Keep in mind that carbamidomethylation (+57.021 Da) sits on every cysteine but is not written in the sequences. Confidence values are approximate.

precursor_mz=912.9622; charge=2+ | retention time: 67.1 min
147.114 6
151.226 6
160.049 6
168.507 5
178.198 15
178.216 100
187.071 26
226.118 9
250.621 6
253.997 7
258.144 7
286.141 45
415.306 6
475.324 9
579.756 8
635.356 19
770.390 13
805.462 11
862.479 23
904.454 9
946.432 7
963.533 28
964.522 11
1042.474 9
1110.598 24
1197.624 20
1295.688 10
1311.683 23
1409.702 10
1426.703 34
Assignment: GEVLDNSFTGGICKTVK, probability 0.99
PTMs: only the fixed ones
Mass error: +0.6 ppm
Matched intensity: 59%
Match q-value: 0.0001
Order not shown by the fragments: G1-E2, G11-I12, K14-V16
Marked peaks:
147.114: y1
187.071: b2
258.144: a3
286.141: b3
475.324: y4
635.356: y5
770.390: y14^2
805.462: y7
862.479: y8
904.454: precursor-NH3^2
946.432: b9-NH3
963.533: y9
1110.598: y10
1197.624: y11
1311.683: y12
1426.703: y13

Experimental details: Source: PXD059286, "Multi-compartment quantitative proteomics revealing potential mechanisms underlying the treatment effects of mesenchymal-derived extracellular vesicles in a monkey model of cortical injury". The sample under study is from Macaca mulatta. Sample details: material: depleted plasma; health: cortical injury of primary motor cortex; time: 14 days after injury (before second infusion). The proteins had been digested by trypsin. MS/MS on Orbitrap Fusion Lumos, fragmentation by HCD.